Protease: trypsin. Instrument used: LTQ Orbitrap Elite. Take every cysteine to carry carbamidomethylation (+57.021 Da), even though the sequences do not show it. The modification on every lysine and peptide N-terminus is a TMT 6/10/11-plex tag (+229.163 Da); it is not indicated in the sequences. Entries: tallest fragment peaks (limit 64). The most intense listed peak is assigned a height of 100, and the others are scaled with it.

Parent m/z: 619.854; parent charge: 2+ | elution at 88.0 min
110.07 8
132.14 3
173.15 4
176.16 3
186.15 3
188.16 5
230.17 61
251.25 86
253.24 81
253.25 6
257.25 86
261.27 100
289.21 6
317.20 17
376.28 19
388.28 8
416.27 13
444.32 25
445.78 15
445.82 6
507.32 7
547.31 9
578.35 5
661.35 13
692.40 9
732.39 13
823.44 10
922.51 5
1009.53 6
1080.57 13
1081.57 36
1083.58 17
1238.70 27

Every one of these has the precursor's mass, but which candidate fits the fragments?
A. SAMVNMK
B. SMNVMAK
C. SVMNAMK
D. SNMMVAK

SVMNAMK (C). For the b and y ions, the match counts are 5 for A, 5 for B, 11 for C and 3 for D.

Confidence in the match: 99%
Peak assignments: 376.28 y1, 507.32 y2, 578.35 y3, 692.40 y4, 823.44 y5, 922.51 y6, 317.20 b1, 416.27 b2, 547.31 b3, 661.35 b4, 732.39 b5, 289.21 a1, 388.28 a2, 1238.70 precursor, 230.17 intact tag